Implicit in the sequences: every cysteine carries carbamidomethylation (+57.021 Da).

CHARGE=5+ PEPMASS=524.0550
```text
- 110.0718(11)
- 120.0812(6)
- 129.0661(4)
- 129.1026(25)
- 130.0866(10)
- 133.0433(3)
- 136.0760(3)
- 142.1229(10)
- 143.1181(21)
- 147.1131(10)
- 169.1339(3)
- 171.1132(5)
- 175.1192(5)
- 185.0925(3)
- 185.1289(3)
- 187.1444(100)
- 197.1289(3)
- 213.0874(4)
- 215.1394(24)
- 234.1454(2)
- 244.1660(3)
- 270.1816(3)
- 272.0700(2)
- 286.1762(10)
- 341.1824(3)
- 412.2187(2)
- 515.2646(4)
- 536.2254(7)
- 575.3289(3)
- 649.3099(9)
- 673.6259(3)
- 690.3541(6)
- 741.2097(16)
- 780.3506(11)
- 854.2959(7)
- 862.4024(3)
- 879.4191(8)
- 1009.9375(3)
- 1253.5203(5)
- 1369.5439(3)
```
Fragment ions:
a(2): 187.1444
y(1)-H2O: 129.1026
b(2): 215.1394
AV-CO internal: 143.1181
Imm-H: 110.0718
y(1)-NH3: 130.0866
TIA internal: 286.1762
y(1): 147.1131
y(15) 3+: 536.2254
y(6): 690.3541
AV internal: 171.1132
y(12): 1253.5203
PD internal: 213.0874
PDK internal: 341.1824
y(5): 575.3289
PD-CO internal: 185.0925
Imm-C(cam): 133.0433
b(2)-H2O: 197.1289
y(8): 862.4024
IA internal: 185.1289
PDKA internal: 412.2187
Candidate peptides:
  TITIAVPDKATHDGSSCGDDRNSAK (90%)
Elemental formula: C105H174N34O42S
Bonds covered: 7 of 24
Source protein: Lysosome-associated membrane glycoprotein 2 (Lamp2, P17047)
Protein positions: 59-83
Species: Mus musculus
Measured neutral mass: 2615.239 Da

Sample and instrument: The biological source of the sample is Mus musculus. Experimental condition: strain: C57BL/6J; material: isolated lung alveolar type 2 cells; genotype: wild type (WT/CreERT). Enzyme used for proteolysis: trypsin. Which instrument and fragmentation? Q Exactive HF and HCD.